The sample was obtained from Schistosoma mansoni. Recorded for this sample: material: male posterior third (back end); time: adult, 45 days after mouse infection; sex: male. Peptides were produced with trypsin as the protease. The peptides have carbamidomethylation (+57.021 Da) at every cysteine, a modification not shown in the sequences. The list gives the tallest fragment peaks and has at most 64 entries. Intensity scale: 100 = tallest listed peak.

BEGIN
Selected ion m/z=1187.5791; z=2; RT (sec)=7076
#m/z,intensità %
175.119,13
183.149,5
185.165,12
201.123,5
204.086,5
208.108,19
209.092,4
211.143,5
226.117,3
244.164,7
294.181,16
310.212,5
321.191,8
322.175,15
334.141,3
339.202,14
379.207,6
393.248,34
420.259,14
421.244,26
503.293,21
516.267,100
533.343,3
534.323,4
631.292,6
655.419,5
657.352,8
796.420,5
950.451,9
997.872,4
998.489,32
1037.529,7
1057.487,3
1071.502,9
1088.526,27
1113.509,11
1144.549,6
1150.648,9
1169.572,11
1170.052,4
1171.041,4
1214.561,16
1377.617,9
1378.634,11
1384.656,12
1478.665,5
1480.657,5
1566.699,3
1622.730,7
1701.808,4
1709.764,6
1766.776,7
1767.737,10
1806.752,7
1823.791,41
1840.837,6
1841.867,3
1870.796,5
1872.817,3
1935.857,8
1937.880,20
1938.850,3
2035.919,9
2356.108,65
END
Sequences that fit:
1. QPIVIGGSGSTYTYGYVDHGFR (very high, 99%)
PTMs: none; Calculated mass: 2373.1390 Da; Precursor mass error: +2.0 ppm; Share of listed intensity explained: 54%; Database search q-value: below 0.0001; Organism: Schistosoma mansoni
Assignments: 516.267 y4; 1823.791 y17; 998.489 b19++; 421.244 b4-NH3; 208.108 b2-H2O; 1214.561 y10; 322.175 b3-NH3; 339.202 b3; 420.259 b4-H2O; 175.119 y1; 1113.509 y9; 1377.617 y11; 2035.919 y19; 950.451 y8; 321.191 b3-H2O; 1806.752 y17-NH3; 1766.776 y16; 1622.730 y14; 379.207 y3; 1709.764 y15; 631.292 y5; 310.212 int PIV; 211.143 int PI; 183.149 int PI-CO; 1478.665 y12; 209.092 b2-NH3; 534.323 b5-NH3; 226.117 b2; 533.343 b5-H2O; 1841.867 b18-NH3